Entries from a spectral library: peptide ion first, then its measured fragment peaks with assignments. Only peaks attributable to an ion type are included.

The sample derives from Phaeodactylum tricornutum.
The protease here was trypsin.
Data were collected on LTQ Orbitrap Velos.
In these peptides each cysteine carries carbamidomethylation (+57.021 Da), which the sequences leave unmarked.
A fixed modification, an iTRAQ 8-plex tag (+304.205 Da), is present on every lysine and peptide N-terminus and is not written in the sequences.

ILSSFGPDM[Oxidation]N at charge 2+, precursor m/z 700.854
133.060 55 y1
216.097 127 y2-CH4SO
263.069 107 y2-NH3
270.108 356 GPD internal
280.096 212 y2
305.211 259 cleaved tag
331.125 58 y3-CH4SO
360.121 150 PDM[Oxidation] internal
390.300 144 a1
417.142 112 GPDM[Oxidation] internal
418.294 999 b1
428.177 131 y4-CH4SO
492.176 104 y4
531.378 394 b2
549.199 87 y5
600.402 144 b3-H2O
618.409 170 b3
677.445 76 a4
687.429 263 b4-H2O
705.440 242 b4
824.516 142 a5
834.497 91 b5-H2O
852.503 70 b5
909.532 149 b6
Estimated confidence: 99%

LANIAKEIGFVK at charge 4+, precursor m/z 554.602
102.055 53 imm E
177.103 73 GF-CO internal
186.088 42 AN internal
205.097 62 GF internal
275.695 75 y2++
305.208 238 cleaved tag
418.292 245 b1
451.314 892 y1
489.329 203 b2
504.341 85 AK internal
550.383 413 y2
562.346 173 KE internal
601.883 37 b6-NH3++
603.373 952 b3
610.399 352 b6++
633.383 205 AKE internal
666.402 52 b7-NH3++
674.920 999 b7++
697.451 182 y3
714.951 273 y7++
716.456 234 b4
731.462 157 b8++
746.471 61 IAKE internal
750.471 291 y8++
754.472 836 y4
759.972 432 b9++
787.492 60 b5
833.508 208 b10++
867.556 141 y5
996.602 75 y6
Estimated confidence: 99%